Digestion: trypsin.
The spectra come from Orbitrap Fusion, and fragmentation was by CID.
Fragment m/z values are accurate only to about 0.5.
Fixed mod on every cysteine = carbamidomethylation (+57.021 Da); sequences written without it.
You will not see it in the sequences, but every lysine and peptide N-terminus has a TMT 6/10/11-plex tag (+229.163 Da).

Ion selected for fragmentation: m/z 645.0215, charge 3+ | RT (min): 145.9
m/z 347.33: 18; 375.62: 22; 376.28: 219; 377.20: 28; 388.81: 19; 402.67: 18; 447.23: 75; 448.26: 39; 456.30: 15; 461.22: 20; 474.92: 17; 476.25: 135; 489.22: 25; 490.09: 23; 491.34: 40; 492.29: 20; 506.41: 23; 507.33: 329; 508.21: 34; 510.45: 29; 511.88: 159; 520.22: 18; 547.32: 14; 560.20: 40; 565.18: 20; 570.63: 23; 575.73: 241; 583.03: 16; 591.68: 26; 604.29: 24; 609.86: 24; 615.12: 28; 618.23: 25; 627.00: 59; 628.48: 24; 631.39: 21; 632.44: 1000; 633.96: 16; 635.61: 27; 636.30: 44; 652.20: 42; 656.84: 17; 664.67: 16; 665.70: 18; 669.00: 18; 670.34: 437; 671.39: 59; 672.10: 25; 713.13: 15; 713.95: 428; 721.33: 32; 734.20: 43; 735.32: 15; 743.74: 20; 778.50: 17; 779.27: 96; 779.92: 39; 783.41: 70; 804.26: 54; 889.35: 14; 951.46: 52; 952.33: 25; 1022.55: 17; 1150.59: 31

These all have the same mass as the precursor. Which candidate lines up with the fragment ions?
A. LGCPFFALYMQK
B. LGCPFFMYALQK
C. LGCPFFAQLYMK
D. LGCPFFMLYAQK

C, that is, LGCPFFAQLYMK.

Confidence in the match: 0.99
Annotation:
- 632.44: b9++
- 670.34: y3
- 713.95: b10++
- 507.33: y2
- 575.73: b8++
- 376.28: y1
- 511.88: b7++
- 476.25: b6++
- 779.27: b11++
- 783.41: y4
- 671.39: y3 isotope
- 951.46: b6
- 560.20: b3
- 508.21: y2 isotope
- 1150.59: b8
- 377.20: y1 isotope
- 952.33: b6 isotope